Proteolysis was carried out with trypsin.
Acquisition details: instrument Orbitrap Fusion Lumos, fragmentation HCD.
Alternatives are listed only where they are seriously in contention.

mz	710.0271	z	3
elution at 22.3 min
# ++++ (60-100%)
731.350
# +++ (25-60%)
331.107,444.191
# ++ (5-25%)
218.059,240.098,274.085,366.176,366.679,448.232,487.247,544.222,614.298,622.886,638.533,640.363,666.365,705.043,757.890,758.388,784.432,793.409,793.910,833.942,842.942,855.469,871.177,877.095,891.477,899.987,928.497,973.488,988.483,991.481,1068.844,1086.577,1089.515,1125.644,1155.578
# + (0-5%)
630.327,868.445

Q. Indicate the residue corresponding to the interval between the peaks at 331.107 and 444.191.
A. Gap of 113.084 observed, consistent with residue mass 113.084 for leucine or isoleucine (L/I).

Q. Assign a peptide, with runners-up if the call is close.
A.
- [+42.0106]-AC[+57.0215]GLVASNLNLK[+114.0429]PGEC[+57.0215]LR (prob. 0.99)

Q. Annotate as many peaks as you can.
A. 218.059 (internal-C[+57.0215]G), 274.085 (b2+), 331.107 (b3+), 366.176 (y6++), 444.191 (b4+), 448.232 (y3+), 487.247 (y7++), 614.298 (b6+), 731.350 (y6+), 757.890 (y12++), 793.409 (y13++), 793.910 (y13++ isotope), 833.942 (y14-H2O++), 842.942 (y14++), 973.488 (y7+), 1086.577 (y8+), 1155.578 (b11+)

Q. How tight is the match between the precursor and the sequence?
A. Against the calculated m/z of 710.0261, the error is +1.4 ppm.